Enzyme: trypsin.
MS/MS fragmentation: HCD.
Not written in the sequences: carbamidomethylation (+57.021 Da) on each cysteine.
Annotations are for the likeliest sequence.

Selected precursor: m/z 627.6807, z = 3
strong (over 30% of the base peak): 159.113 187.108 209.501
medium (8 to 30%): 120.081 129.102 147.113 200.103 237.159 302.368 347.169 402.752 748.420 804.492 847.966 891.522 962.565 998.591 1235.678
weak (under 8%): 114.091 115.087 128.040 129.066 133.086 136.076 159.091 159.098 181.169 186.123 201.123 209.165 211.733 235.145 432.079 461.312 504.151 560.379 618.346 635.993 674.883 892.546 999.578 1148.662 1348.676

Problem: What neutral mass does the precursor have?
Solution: With 1.00728 as the proton mass, (m/z − 1.00728) × 3 = 1880.020 Da.

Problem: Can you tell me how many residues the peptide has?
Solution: 17 residues in total.

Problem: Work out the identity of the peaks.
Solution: y(1) 147.113; y(4) 461.312; y(5) 560.379; y(7) 804.492; y(7) 2+ 402.752; y(8) 891.522; y(9) 962.565; y(11) 1235.678; y(11) 2+ 618.346; y(12) 2+ 674.883; y(13) 2+ 748.420; y(15) 2+ 847.966; b(2) 187.108; y(1)-H2O 129.102; a(2) 159.113; internal-AQ 200.103; internal-LS 201.123; internal-AQF 347.169; imm(F) 120.081; imm(W) 159.091

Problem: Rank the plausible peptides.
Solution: {"SVAQFLSWASPFVSKVK": "confident"}